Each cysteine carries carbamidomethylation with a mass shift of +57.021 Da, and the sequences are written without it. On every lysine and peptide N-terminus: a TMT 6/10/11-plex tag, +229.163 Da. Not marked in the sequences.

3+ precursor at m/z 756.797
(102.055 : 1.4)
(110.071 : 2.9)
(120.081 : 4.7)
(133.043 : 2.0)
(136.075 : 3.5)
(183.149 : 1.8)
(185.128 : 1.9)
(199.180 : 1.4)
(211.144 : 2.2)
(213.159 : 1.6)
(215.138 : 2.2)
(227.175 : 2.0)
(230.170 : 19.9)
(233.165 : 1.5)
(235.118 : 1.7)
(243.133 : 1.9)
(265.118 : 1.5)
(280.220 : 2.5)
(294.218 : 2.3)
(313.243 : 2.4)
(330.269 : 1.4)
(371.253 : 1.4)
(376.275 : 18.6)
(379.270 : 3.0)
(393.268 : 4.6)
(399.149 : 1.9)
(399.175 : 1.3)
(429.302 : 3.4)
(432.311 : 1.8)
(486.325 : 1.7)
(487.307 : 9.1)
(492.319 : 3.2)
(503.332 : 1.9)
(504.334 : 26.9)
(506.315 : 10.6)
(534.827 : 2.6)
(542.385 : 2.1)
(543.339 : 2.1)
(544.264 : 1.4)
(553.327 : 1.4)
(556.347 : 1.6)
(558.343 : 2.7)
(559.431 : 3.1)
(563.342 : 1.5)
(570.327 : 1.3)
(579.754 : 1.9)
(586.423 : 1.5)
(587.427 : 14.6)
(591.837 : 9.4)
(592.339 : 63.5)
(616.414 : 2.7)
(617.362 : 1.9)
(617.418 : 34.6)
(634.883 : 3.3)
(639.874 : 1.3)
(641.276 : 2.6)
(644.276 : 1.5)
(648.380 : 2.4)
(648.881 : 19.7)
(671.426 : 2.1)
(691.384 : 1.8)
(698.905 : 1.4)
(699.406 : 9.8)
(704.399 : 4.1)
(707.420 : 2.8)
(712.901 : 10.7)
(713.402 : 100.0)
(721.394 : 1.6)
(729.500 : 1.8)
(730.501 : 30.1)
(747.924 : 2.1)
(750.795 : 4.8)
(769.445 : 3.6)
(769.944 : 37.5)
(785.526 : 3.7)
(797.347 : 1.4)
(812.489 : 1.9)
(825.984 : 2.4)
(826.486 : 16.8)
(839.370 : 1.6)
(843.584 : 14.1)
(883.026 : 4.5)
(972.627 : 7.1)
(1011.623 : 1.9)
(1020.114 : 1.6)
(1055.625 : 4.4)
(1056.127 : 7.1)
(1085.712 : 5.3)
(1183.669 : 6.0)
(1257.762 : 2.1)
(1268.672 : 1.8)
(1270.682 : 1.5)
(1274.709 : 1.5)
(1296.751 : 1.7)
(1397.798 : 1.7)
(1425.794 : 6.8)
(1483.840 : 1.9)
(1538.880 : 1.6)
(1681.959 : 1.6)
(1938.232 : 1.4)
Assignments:
102.06 immonium E
199.18 internal-IL-CO
215.14 internal-LE-CO
227.18 internal-IL
230.17 intact tag
243.13 internal-LE
294.22 b(1)^2+
376.28 y(1)
393.27 b(3)^2+
399.15 internal-PEGD
486.33 y(2)-H2O
487.31 y(2)-NH3
504.33 y(2)
506.32 b(5)^2+
534.83 b(6)^2+
559.43 a(1)
587.43 b(1)
592.34 b(7)^2+
617.42 y(3)
639.87 b(8)-H2O^2+
641.28 internal-PEGDLE
648.88 b(8)^2+
704.40 b(9)-H2O^2+
713.40 b(9)^2+
730.50 y(4)
750.80 parent-H2O^3+
769.94 b(10)^2+
785.53 b(3)
826.49 b(11)^2+
843.58 y(5)
883.03 b(12)^2+
972.63 y(6)
1011.62 b(5)
1085.71 y(7)
1183.67 b(7)
1257.76 y(9)
1296.75 b(8)
1397.80 a(9)
1425.79 b(9)
1538.88 b(10)
1681.96 y(13)
Possible peptides:
  KPTPEGDLEILLQK, almost certain
Mods: only the fixed ones
Monoisotopic mass: 2267.3709 Da
Cleavage: one end was not made by the enzyme

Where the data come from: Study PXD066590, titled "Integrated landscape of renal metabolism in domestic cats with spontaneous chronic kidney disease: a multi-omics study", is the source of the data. Organism: Felis catus. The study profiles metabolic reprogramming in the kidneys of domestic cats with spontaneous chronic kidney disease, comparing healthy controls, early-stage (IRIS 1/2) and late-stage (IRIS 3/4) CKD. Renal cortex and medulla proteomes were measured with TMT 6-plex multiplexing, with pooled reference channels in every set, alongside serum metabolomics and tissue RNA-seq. Conditions of this sample: material: kidney medulla. Digestion of the proteins employed trypsin. MS instrument: Orbitrap Fusion Lumos.